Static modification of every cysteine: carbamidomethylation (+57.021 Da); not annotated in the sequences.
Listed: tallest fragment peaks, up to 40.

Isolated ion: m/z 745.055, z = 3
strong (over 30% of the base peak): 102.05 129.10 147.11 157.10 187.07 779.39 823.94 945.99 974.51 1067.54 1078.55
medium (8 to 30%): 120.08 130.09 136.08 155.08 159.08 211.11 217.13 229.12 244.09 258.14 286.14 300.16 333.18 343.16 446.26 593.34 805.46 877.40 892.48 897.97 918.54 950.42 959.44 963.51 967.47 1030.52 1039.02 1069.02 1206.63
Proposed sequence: VGEGPFPTELKDAIGEFLGEK
Estimated probability: 0.99
Mods: none | Elemental formula: C102H157N23O33 | Order not shown by the fragments: P5-F6, P7-L10, G15-F17, G19-E20
Annotated peaks:
imm(E)	102.05
imm(F)	120.08
a2	129.10
y1-NH3	130.09
y1	147.11
int. GP	155.08
b2	157.10
int. GE-CO	159.08
int. GE	187.07
int. GEG	244.09
a3	258.14
b3	286.14
int. DAI	300.16
y3	333.18
b4	343.16
y4	446.26
y7	779.39
y15^2	823.94
y8	892.48
y17^2	945.99
y9	963.51
y18^2	974.51
y19-NH3^2	1030.52
y19^2	1039.02
y20^2	1067.54
y10	1078.55
y11	1206.63

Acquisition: Digestion protease: trypsin. Fragmentation by HCD; spectra measured on Orbitrap Exploris 480.